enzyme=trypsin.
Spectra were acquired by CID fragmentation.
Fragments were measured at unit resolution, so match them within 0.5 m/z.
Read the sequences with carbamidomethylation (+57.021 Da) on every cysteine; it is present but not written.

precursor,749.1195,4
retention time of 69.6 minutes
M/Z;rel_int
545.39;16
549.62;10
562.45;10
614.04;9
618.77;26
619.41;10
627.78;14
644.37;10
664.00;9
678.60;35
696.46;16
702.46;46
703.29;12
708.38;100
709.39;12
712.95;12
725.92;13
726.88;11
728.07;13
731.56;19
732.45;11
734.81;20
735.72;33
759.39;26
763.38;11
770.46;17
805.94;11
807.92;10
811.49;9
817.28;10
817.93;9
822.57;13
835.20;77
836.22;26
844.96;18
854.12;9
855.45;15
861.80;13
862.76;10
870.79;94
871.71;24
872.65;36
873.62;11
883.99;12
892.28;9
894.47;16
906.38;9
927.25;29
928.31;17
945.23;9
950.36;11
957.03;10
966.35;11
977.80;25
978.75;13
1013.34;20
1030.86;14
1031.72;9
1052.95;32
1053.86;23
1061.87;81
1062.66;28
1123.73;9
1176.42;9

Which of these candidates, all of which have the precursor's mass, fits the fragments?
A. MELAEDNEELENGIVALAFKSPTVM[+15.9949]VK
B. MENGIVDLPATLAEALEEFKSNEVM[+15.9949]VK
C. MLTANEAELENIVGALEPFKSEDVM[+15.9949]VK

Final answer: B, MENGIVDLPATLAEALEEFKSNEVM[+15.9949]VK. Matched b and y ion counts: 7 for A, 21 for B and 2 for C.

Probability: 99%
Fragment matches: 545.39 b5 | 644.37 b6 | 678.60 y11^2 | 708.38 y19^3 | 728.07 b14^2 | 735.72 y6 | 759.39 b7 | 770.46 y13^2 | 822.57 y7 | 835.20 y14^2 | 870.79 y15^2 | 872.65 b8 | 873.62 b8 13C | 927.25 y16^2 | 977.80 y17^2 | 1013.34 y18^2 | 1061.87 y19^2 | 1123.73 b11-H2O